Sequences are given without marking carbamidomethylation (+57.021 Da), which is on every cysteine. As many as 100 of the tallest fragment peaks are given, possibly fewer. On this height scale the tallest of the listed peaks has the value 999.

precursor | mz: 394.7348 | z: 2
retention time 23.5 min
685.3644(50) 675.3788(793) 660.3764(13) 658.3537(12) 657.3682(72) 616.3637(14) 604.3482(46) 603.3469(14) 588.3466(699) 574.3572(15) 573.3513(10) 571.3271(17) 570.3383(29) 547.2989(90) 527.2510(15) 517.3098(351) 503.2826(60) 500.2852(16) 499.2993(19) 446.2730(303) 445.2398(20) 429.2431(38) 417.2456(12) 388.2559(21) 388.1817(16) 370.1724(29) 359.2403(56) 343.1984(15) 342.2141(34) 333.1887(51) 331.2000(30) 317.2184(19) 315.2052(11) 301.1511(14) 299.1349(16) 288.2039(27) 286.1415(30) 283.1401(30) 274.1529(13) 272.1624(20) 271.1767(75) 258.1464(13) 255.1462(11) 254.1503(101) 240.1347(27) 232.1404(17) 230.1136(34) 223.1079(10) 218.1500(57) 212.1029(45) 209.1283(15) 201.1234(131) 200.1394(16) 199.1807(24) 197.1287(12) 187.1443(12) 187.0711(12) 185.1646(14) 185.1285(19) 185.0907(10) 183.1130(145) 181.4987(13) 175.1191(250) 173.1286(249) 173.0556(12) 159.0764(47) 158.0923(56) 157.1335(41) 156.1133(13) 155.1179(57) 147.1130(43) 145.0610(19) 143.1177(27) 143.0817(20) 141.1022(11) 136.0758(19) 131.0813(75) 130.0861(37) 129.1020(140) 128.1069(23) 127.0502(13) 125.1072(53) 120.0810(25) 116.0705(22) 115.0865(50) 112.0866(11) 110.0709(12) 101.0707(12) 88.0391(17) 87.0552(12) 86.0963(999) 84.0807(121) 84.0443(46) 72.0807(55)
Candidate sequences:
1) LSAASALR	secure
Modifications: none | Theoretical neutral mass: 787.4552 Da | Precursor error: -0.2 ppm | Share of listed intensity explained: 74% | Bonds covered: 7 of 7 | Precursor neutral mass: 787.455 Da
Fragment assignments: 175.1191 y1 | 288.2039 y2 | 359.2403 y3 | 446.2730 y4 | 517.3098 y5 | 588.3466 y6 | 675.3788 y7 | 201.1234 b2 | 272.1624 b3 | 343.1984 b4 | 158.0923 y1-NH3 | 271.1767 y2-NH3 | 342.2141 y3-NH3 | 429.2431 y4-NH3 | 499.2993 y5-H2O | 500.2852 y5-NH3 | 570.3383 y6-H2O | 657.3682 y7-H2O | 658.3537 y7-NH3 | 183.1130 b2-H2O | 254.1503 b3-H2O | 173.1286 a2 | 315.2052 a4 | 115.0865 internal AA-CO | 131.0813 internal SA-CO | 143.0817 internal AA | 157.1335 internal AL-CO | 159.0764 internal SA | 185.1285 internal AL | 212.1029 internal SAA-H2O | 230.1136 internal SAA | 301.1511 internal AASA | 86.0963 immonium L/I | 112.0866 immonium R-NH3

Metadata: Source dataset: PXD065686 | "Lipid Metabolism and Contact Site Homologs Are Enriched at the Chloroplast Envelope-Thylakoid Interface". The sample material stems from Lathyrus oleraceus. Conditions of this sample: material: chloroplast membrane fraction; extract: sucrose gradient membrane fraction, in-gel tryptic digest. The proteins were cleaved with trypsin. The peptides were measured on Orbitrap Eclipse.